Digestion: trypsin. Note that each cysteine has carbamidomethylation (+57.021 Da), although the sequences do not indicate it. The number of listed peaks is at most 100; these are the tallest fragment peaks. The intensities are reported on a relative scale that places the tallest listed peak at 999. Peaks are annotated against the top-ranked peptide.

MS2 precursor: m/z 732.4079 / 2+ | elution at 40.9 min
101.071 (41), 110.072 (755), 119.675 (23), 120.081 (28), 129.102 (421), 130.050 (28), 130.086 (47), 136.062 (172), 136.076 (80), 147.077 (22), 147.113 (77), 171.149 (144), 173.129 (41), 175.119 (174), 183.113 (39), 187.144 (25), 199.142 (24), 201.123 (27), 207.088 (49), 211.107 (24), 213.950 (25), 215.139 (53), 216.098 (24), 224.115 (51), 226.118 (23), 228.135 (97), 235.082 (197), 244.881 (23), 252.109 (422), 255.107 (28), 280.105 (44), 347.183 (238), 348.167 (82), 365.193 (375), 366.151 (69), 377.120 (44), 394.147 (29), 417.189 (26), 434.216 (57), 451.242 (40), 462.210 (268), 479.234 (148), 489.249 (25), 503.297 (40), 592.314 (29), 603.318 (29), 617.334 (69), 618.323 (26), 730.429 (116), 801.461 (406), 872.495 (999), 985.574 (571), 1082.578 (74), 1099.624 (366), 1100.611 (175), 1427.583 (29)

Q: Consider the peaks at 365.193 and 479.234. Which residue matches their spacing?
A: The peaks are 114.041 apart, matching asparagine (N) with residue mass 114.043.

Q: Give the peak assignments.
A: immonium H 110.072, y_1 175.119, internal TL-28 187.144, b_2-17 211.107, internal TL 215.139, internal NT 216.098, internal NH-28 224.115, b_2 228.135, internal NH 252.109, b_3-18 347.183, b_3-17 348.167, b_3 365.193, internal NHN 366.151, a_4 451.242, b_4-17 462.210, b_4 479.234, y_4 503.297, b_5 592.314, y_5 617.334, y_6 730.429, y_7 801.461, y_8 872.495, y_9 985.574, y_10-17 1082.578, y_10 1099.624

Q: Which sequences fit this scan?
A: INHNIAALNTLNR
Probability correct: 99%